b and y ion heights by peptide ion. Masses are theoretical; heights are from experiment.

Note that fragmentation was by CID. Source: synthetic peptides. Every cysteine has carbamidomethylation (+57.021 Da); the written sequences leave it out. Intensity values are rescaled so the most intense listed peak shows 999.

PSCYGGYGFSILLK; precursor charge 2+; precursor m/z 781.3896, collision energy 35
260.1969 118 "y2"
345.1227 114 "b3"
373.2809 235 "y3"
389.2471 49 "y7++"
486.3650 91 "y4"
499.2895 14 "y9++"
508.1860 139 "b4"
565.2075 55 "b5"
573.3970 275 "y5"
609.3319 31 "y11++"
622.2290 76 "b6"
689.3472 309 "y12++"
720.4655 141 "y6"
732.8632 88 "y13++"
785.2923 10 "b7"
842.3138 46 "b8"
940.5502 253 "y8"
989.3822 119 "b9"
997.5717 333 "y9"
1054.5931 999 "y10"
1076.4142 102 "b10"
1189.4983 294 "b11"
1217.6565 566 "y11"
1302.5823 285 "b12"
1377.6871 210 "y12"
1415.6664 164 "b13"
1464.7191 129 "y13"

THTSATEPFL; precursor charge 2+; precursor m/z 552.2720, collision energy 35
239.1139 12 "b2"
279.1703 69 "y2"
300.1428 1 "b6++"
340.1616 9 "b3"
364.6641 1 "b7++"
376.2231 849 "y3"
413.1905 172 "b8++"
427.1936 9 "b4"
486.7247 424 "b9++"
498.2307 47 "b5"
505.2657 104 "y4"
599.2784 112 "b6"
606.3134 27 "y5"
677.3505 7 "y6"
728.3210 999 "b7"
764.3825 5 "y7"
825.3737 41 "b8"
865.4302 10 "y8"
972.4421 153 "b9"
1002.4891 1 "y9"

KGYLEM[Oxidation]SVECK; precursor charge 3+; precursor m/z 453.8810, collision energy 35
147.1128 33 "y1"
154.0754 1 "y2++"
175.0972 57 "b3++"
186.1237 17 "b2"
218.5967 13 "y3++"
268.1309 48 "y4++"
296.1605 25 "b5++"
307.1435 47 "y2"
311.6469 72 "y5++"
349.1870 45 "b3"
369.6782 284 "b6++"
385.1646 178 "y6++"
413.1942 99 "b7++"
436.1860 999 "y3"
449.6859 9 "y7++"
462.2711 205 "b4"
462.7284 205 "b8++"
506.2279 32 "y8++"
527.2497 22 "b9++"
535.2545 107 "y4"
587.7596 25 "y9++"
591.3137 186 "b5"
607.2650 100 "b10++"
616.2703 21 "y10++"
622.2865 215 "y5"
738.3491 65 "b6"
769.3219 27 "y6"
825.3811 77 "b7"
924.4495 5 "b8"
1053.4921 1 "b9"

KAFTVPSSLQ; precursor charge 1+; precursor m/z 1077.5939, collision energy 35
347.1925 33 "y3"
347.2078 33 "b3"
434.2245 9 "y4"
448.2554 14 "b4"
531.2773 843 "y5"
547.3239 509 "b5"
630.3457 86 "y6"
644.3766 22 "b6"
731.3934 92 "y7"
731.4086 92 "b7"
818.4407 154 "b8"
878.4618 59 "y8"
931.5247 999 "b9"
949.4989 71 "y9"

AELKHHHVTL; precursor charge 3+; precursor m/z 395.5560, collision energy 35
132.1019 64 "y1"
201.0870 85 "b2"
233.1496 101 "y2"
235.1421 2 "y4++"
290.1661 3 "b5++"
303.6715 6 "y5++"
314.1711 12 "b3"
332.2180 8 "y3"
427.2250 69 "b7++"
442.2660 6 "b4"
469.2769 19 "y4"
492.7905 576 "y8++"
527.2831 999 "b9++"
557.3118 53 "y9++"
579.3250 3 "b5"
606.3358 11 "y5"
716.3839 4 "b6"
743.3947 11 "y6"
853.4427 3 "b7"
871.4897 1 "y7"
952.5112 1 "b8"

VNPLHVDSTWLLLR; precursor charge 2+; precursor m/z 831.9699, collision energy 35
288.2030 12 "y2"
311.1714 10 "b3"
401.2871 17 "y3"
424.2554 22 "b4"
482.2484 1 "b9++"
514.3712 22 "y4"
561.3143 98 "b5"
575.2880 4 "b10++"
620.3458 206 "y10++"
631.8300 3 "b11++"
660.3828 100 "b6"
688.3721 2 "b12++"
700.4504 35 "y5"
725.4142 999 "y12++"
775.4097 49 "b7"
782.4357 85 "y13++"
801.4981 38 "y6"
862.4418 6 "b8"
888.5302 101 "y7"
963.4894 10 "b9"
1003.5571 284 "y8"
1102.6255 334 "y9"
1149.5687 13 "b10"
1239.6844 286 "y10"
1262.6528 16 "b11"
1352.7686 22 "y11"
1375.7368 12 "b12"
1449.8213 49 "y12"
1488.8209 20 "b13"

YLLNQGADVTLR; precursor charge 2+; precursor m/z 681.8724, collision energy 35
277.1547 310 "b2"
288.2030 76 "y2"
366.2060 1 "y7++"
389.2507 325 "y3"
390.2387 148 "b3"
430.2352 39 "y8++"
487.2567 96 "y9++"
488.3191 213 "y4"
504.2816 98 "b4"
543.7988 527 "y10++"
600.3408 56 "y11++"
603.3461 270 "y5"
632.3402 290 "b5"
674.3832 173 "y6"
689.3617 8 "b6"
731.4046 999 "y7"
760.3988 39 "b7"
859.4632 350 "y8"
875.4258 85 "b8"
973.5061 674 "y9"
974.4942 379 "b9"
1075.5419 22 "b10"
1086.5902 395 "y10"
1188.6259 32 "b11"
1199.6743 7 "y11"

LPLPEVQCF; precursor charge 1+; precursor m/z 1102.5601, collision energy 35
326.1169 85 "y2"
421.2809 4 "b4"
454.1755 160 "y3"
550.3235 71 "b5"
553.2439 50 "y4"
649.3920 171 "b6"
682.2865 3 "y5"
777.4505 176 "b7"
779.3392 999 "y6"
892.4233 116 "y7"
937.4811 201 "b8"
989.4761 95 "y8"

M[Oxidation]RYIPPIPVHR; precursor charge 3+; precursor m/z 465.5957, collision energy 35
175.1190 52 "y1"
206.1268 1 "y3++"
234.1072 2 "b3++"
254.6532 448 "y4++"
290.6492 8 "b4++"
304.1438 7 "b2"
311.1952 7 "y5++"
312.1779 54 "y2"
339.1756 531 "b5++"
387.7020 913 "b6++"
408.2480 279 "y7++"
411.2463 61 "y3"
444.2440 544 "b7++"
492.7704 17 "b8++"
508.2990 999 "y4"
542.3046 31 "b9++"
546.3217 8 "y9++"
580.2912 237 "b4"
610.8340 25 "b10++"
621.3831 25 "y5"
677.3439 15 "b5"
718.4359 59 "y6"
774.3967 5 "b6"
815.4886 4 "y7"
887.4808 146 "b7"